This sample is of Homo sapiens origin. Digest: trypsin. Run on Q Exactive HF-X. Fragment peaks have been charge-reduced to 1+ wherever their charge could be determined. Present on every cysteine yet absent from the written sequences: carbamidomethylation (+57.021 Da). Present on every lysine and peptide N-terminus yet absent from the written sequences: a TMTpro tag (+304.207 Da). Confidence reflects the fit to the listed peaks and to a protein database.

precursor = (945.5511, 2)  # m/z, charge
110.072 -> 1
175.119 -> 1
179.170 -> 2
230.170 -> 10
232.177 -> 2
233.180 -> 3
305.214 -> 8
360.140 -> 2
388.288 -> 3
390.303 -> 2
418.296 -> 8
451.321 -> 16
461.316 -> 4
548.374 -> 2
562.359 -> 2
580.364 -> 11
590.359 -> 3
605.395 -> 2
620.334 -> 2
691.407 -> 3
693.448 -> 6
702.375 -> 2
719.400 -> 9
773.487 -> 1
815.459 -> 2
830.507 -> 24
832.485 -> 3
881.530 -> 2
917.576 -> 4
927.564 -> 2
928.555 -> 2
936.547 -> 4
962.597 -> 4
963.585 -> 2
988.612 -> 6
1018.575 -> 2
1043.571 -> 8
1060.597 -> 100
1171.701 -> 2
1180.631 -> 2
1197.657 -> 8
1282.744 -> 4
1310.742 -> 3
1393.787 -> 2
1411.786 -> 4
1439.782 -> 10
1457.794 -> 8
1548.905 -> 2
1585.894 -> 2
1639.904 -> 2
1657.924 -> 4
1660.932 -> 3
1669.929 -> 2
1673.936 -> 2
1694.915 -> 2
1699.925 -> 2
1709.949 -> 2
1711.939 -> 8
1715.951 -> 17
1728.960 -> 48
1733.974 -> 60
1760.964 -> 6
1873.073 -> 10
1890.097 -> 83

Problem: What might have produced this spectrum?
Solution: REELLDHLEK [99%]

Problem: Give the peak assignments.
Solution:
110.072: immonium H
305.214: cleaved tag
451.321: y1
461.316: b1
562.359: a2
580.364: y2
590.359: b2
691.407: a3
693.448: y3
702.375: b3-17
719.400: b3
815.459: b4-17
830.507: y4
832.485: b4
927.564: b5-18
936.547: p-18^2
1043.571: b6-17
1060.597: b6
1171.701: y7
1180.631: b7-17
1197.657: b7
1282.744: y8-18
1310.742: b8
1411.786: y9-18
1439.782: b9
1890.097: p